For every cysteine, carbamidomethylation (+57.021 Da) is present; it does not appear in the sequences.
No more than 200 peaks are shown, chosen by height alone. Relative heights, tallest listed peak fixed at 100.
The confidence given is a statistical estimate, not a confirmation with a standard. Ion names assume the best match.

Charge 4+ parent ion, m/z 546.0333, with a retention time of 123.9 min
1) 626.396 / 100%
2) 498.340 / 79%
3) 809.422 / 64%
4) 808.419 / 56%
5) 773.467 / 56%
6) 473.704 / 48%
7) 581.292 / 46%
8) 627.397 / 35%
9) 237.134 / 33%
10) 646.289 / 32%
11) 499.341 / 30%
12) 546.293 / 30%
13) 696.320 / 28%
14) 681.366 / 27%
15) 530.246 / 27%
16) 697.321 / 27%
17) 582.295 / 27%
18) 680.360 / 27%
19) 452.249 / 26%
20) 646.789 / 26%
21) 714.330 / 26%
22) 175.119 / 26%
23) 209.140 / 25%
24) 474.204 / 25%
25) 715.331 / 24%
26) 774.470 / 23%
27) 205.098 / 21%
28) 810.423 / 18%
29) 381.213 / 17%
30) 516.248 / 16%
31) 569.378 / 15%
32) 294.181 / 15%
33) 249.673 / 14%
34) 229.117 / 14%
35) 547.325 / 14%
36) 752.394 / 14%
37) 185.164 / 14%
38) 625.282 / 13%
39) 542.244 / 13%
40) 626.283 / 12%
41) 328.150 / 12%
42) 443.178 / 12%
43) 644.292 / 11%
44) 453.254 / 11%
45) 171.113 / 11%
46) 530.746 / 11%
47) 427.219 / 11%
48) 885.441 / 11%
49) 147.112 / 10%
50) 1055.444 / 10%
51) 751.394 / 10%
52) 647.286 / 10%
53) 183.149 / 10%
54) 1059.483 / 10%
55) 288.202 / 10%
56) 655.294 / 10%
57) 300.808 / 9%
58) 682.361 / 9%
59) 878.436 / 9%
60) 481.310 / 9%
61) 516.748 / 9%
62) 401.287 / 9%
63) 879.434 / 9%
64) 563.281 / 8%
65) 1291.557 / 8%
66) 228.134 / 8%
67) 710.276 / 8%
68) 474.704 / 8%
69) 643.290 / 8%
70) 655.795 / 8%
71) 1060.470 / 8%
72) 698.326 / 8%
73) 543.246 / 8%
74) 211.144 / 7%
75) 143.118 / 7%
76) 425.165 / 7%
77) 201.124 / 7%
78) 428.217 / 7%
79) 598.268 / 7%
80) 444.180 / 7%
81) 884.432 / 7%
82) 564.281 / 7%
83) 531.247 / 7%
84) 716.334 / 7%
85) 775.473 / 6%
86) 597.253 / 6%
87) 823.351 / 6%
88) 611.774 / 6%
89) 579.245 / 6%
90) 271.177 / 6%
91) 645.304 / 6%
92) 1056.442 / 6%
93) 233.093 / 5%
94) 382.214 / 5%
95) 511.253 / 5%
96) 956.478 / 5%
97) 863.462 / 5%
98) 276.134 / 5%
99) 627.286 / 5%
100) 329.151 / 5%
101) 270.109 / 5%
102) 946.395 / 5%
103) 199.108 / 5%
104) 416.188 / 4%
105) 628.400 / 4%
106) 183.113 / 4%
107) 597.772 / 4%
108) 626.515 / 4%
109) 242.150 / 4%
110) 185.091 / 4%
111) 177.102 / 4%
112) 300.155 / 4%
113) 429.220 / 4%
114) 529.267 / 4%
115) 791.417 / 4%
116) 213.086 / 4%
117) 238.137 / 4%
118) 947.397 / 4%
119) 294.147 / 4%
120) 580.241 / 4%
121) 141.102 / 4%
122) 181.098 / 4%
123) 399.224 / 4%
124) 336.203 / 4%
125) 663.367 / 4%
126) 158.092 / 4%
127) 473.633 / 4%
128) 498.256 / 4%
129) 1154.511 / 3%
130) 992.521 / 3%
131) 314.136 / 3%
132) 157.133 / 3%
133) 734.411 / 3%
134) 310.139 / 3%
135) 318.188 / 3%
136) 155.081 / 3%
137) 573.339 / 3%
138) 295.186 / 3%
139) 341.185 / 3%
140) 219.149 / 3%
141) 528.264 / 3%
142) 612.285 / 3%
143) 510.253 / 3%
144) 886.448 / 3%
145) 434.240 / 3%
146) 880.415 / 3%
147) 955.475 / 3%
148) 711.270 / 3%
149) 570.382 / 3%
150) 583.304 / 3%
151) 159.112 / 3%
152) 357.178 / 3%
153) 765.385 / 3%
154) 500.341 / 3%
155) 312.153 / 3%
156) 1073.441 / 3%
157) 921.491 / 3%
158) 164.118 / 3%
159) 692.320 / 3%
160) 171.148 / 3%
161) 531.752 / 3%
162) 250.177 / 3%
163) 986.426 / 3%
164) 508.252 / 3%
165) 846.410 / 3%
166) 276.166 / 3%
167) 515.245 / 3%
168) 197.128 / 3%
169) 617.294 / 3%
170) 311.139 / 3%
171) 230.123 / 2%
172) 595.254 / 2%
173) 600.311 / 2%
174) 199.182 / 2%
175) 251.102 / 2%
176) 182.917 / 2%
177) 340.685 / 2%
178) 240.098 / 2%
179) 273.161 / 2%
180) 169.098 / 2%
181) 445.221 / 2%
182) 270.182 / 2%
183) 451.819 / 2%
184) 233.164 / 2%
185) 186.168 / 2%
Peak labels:
141.102: internal AP-CO
158.092: y1-NH3
169.098: internal AP
175.119: y1
177.102: internal FG-CO
183.149: internal PI-CO
201.124: internal DL-CO
205.098: internal FG
209.140: a2
211.144: internal PI
229.117: internal DL
230.123: internal DL M+1
233.093: internal YS-H2O
237.134: b2
238.137: b2 M+1
249.673: y4(2+)
250.177: y4(2+) M+1
251.102: internal YS
271.177: y2-NH3
276.134: internal FGA
288.202: y2
336.203: b3
401.287: y3
416.188: b8(2+)
473.704: b9(2+)
474.204: b9(2+) M+1
474.704: b9(2+) M+2
481.310: y4-NH3
498.340: y4
499.341: y4 M+1
500.341: y4 M+2
508.252: b5
530.246: b10(2+)
530.746: b10(2+) M+1
531.247: b10(2+) M+2
531.752: b10(2+) M+3
569.378: y5
570.382: y5 M+1
611.774: b11(2+)
626.396: y6
627.397: y6 M+1
628.400: y6 M+2
645.304: b6
646.289: b12-H2O(2+)
646.789: b12-H2O(2+) M+1
647.286: b12-H2O(2+) M+2
655.294: b12(2+)
655.795: b12(2+) M+1
773.467: y7
774.470: y7 M+1
775.473: y7 M+2
946.395: b9
947.397: b9 M+1
1059.483: b10
Suggested sequence: HVVGDHADDLYSVFGAPILR, 99%
Formula: C99H149N27O29
Precursor mass error: +1.2 ppm
Matched intensity: 43%
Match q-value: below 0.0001
Precursor neutral mass: 2180.104 Da
Order not fixed by the main ion series: H1-V2, G4-D5, A7-D8
Further peaks fit a co-eluting peptide: DPTEVTAIGAVEASFK [z=3] - y1 147.112, b2 213.086, y2 294.181, b3 314.136, y3 381.213, b4 443.178, y4 452.249, b5 542.244, y5 581.292, b6 643.290, y6 680.360, b7 714.330, y7 751.394, y8 808.419, b9 884.432, b10 955.475

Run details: Taxon: Rattus norvegicus. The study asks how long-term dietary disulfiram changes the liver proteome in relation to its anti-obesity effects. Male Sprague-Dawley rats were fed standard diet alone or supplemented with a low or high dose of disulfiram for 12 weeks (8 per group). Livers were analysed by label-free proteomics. Liver homogenized in sodium deoxycholate buffer, reduced/alkylated (TCEP, chloroacetamide), trypsin digested, SDB-RPS StageTip cleanup; nanoLC C18 120 min gradient, Q Exactive HF-X DDA top20 HCD positive mode; MaxQuant LFQ. Experimental condition: strain: Sprague-Dawley; material: liver; treatment: none (standard diet alone); dose: 0 mg/kg body weight; medium: standard diet; time: 12 weeks. Enzyme used for proteolysis: trypsin. Fragmentation technique: HCD.